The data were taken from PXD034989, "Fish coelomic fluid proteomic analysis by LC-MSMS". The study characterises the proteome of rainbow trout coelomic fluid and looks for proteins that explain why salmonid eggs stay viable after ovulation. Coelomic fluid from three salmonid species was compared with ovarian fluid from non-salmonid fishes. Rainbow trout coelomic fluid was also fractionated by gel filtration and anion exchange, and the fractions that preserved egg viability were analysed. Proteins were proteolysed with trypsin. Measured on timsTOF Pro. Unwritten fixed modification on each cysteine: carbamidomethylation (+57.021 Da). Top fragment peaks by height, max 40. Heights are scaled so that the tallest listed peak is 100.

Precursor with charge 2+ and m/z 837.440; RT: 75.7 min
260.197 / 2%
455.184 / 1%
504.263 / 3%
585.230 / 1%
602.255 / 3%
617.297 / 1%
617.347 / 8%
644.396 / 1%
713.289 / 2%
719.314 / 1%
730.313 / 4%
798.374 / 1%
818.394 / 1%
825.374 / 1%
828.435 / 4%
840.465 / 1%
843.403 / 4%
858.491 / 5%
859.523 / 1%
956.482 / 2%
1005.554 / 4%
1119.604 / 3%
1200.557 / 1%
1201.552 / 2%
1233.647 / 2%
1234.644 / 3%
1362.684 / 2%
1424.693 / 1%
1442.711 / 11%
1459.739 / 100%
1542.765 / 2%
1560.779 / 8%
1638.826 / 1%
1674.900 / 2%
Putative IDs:
  LTPENNFQILEDIK: 99%
Theoretical neutral mass: 1672.8672 Da
Matched intensity: 86%
Bonds covered: 10 of 13
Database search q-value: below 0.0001
Source protein: Complement C3-like (LOC113097363, A0A6P6PBH0)
Precursor neutral mass: 1672.865 Da
Stretches of unproven order: Q8-I9, E11-D12, I13-K14
Assigned peaks: 260.197 [y2]; 455.184 [PENN internal]; 504.263 [y4]; 602.255 [PENNF internal]; 617.347 [y5]; 730.313 [PENNFQ internal]; 798.374 [b7-H2O]; 828.435 [p-H2O^2]; 858.491 [y7]; 1005.554 [y8]; 1119.604 [y9]; 1233.647 [y10]; 1362.684 [y11]; 1442.711 [y12-NH3]; 1459.739 [y12]; 1542.765 [y13-H2O]; 1560.779 [y13]